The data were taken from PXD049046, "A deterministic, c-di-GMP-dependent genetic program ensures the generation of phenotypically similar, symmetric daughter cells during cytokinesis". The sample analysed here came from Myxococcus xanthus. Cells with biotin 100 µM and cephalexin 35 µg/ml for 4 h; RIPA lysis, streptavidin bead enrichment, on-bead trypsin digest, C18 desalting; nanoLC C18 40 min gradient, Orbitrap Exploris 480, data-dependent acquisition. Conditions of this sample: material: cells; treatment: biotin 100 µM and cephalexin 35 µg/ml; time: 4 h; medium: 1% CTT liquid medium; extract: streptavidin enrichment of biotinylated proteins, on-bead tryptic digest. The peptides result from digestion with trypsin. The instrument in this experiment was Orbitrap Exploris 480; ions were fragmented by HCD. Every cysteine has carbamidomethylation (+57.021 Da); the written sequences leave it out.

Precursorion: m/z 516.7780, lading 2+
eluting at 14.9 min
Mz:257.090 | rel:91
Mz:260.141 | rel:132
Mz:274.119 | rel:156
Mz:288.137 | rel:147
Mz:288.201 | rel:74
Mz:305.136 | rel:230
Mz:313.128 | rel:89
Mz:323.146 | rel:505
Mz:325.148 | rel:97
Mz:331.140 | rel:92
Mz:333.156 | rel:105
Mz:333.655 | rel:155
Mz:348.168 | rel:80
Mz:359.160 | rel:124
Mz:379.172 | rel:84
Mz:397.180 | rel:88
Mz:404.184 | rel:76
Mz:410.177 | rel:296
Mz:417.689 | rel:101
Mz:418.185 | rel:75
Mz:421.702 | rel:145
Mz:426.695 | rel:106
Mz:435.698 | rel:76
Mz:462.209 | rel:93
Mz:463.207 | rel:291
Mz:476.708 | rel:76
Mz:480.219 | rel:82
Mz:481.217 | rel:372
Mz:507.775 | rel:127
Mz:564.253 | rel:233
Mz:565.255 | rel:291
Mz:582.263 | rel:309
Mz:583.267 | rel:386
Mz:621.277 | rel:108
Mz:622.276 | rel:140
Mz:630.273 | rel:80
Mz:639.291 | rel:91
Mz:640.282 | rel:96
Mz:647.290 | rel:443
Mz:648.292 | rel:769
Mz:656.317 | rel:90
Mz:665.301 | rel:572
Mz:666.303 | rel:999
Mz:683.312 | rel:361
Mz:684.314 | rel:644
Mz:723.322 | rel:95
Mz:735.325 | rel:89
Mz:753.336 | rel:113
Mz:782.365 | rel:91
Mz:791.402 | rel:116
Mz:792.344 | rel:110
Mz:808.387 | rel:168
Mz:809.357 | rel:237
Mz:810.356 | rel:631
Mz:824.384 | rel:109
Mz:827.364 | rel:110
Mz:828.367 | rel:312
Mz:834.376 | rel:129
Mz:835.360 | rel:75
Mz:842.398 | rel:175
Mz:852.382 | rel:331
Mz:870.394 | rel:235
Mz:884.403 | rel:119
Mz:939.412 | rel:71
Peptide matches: {"QLGQLSQMK": "uncertain"}
Precursor neutral mass: 1031.541 Da
Explained peaks:
ion	m/z
y7	791.402
y2-H2O	260.141
prec-H2O^2	507.775